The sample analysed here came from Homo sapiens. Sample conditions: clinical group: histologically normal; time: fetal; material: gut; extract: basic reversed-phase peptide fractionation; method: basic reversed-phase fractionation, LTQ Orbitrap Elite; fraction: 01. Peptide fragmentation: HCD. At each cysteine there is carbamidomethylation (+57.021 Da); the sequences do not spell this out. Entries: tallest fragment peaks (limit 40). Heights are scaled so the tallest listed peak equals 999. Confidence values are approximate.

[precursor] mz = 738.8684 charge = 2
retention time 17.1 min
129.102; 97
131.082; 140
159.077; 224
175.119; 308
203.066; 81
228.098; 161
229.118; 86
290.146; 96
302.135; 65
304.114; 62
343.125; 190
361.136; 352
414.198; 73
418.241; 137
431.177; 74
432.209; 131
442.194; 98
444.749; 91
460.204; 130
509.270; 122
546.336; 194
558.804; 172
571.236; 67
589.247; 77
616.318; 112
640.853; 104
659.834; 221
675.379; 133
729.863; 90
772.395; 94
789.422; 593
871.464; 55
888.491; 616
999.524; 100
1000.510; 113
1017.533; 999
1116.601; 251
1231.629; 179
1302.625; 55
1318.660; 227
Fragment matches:
ion	m/z
a2	131.082
b2	159.077
y1	175.119
SD internal	203.066
b3-H2O	228.098
VE internal	229.118
y2	290.146
SDV internal	302.135
TSD internal	304.114
b4-H2O	343.125
b4	361.136
y3	418.241
SDVE internal	431.177
a5	432.209
b5-H2O	442.194
y7++	444.749
b5	460.204
y8++	509.270
y4	546.336
y9++	558.804
b6-H2O	571.236
b6	589.247
y10++	616.318
y11++	659.834
y5	675.379
precursor-H2O++	729.863
y6-NH3	772.395
y6	789.422
y7-NH3	871.464
y7	888.491
y8-H2O	999.524
y8-NH3	1000.510
y8	1017.533
y9	1116.601
y10	1231.629
b12	1302.625
y11	1318.660
Proposed peptides:
1. GTSDVEVNEKKDR | high, 99%
PTMs: none
Calculated monoisotopic mass: 1475.7216 Da
Precursor error: +0.4 ppm
Share of listed intensity explained: 96%
Backbone bonds with an ion: 11 of 12
Protein's organism: Homo sapiens
Neutral mass: 1475.722 Da